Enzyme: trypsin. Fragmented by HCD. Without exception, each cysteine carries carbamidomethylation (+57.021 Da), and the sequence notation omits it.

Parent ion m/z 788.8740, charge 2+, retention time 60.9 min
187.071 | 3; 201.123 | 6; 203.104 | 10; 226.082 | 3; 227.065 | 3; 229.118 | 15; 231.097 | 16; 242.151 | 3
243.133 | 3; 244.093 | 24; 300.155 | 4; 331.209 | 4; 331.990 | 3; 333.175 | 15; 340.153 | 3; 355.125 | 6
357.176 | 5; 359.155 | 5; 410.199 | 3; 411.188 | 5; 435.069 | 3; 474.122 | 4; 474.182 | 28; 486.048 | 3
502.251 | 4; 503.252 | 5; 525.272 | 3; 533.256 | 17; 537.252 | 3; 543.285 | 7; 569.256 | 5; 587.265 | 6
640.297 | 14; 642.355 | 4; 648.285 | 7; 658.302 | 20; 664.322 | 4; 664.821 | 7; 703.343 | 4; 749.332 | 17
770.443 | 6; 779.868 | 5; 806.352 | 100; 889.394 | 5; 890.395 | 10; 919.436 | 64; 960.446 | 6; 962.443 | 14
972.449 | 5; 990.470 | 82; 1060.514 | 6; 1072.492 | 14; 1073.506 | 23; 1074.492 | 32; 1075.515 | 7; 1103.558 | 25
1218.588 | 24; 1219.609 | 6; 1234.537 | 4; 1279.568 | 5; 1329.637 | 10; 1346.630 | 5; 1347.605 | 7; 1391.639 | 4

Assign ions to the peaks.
[(333.175, "y(3)"), (533.256, "y(5)"), (648.285, "y(6)"), (749.332, "y(7)"), (806.352, "y(8)"), (919.436, "y(9)"), (990.470, "y(10)"), (1103.558, "y(11)"), (1218.588, "y(12)"), (1346.630, "y(13)"), (231.097, "b(2)"), (359.155, "b(3)"), (474.182, "b(4)"), (587.265, "b(5)"), (658.302, "b(6)"), (664.821, "y(13)-H2O(2+)"), (569.256, "b(5)-H2O"), (640.297, "b(6)-H2O"), (203.104, "a(2)"), (779.868, "prec-H2O(2+)"), (187.071, "int. DA"), (201.123, "int. DL-CO"), (229.118, "int. DL"), (242.151, "int. ALG"), (244.093, "int. QD"), (300.155, "int. DLA"), (357.176, "int. QDL")]

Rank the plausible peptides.
TEQDLALGTDAEGQ(deam)K
P(correct): 99%
Also possible: -